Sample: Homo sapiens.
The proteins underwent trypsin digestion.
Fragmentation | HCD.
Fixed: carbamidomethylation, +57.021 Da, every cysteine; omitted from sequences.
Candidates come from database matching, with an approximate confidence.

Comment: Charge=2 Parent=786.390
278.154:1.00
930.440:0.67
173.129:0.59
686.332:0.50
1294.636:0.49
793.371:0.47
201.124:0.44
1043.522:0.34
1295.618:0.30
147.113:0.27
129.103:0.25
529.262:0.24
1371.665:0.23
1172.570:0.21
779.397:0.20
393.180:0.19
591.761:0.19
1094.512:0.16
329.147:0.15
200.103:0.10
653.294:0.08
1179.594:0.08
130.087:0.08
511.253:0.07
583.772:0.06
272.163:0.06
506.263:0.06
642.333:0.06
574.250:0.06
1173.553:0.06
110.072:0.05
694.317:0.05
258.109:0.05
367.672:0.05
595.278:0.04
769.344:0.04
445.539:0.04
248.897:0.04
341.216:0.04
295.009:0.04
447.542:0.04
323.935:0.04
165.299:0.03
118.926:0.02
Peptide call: TVAQQ(+0.98)IHGTEIDMK [0.98]
Mods: deamidation on Q5 | Formula: C66H110N18O24S | Share of listed intensity explained: 83% | Cleavages seen: 10 of 13 | Protein: Guanylate cyclase soluble subunit beta-1 (GUCY1B1, Q02153) | Position in protein: 152-165
Peak annotations: 110.072 [immonium H], 129.103 [y(1)-H2O], 130.087 [y(1)-NH3], 147.113 [y(1)], 173.129 [a(2)], 200.103 [internal AQ], 201.124 [b(2)], 258.109 [internal QQ(+0.98)], 272.163 [b(3)], 278.154 [y(2)], 329.147 [internal AQQ(+0.98)], 393.180 [y(3)], 506.263 [y(4)], 511.253 [b(5)-H2O], 529.262 [b(5)], 686.332 [y(12) 2+], 779.397 [b(7)], 793.371 [y(7)], 930.440 [y(8)], 1043.522 [y(9)], 1172.570 [y(10)], 1179.594 [b(11)], 1294.636 [b(12)], 1371.665 [y(12)]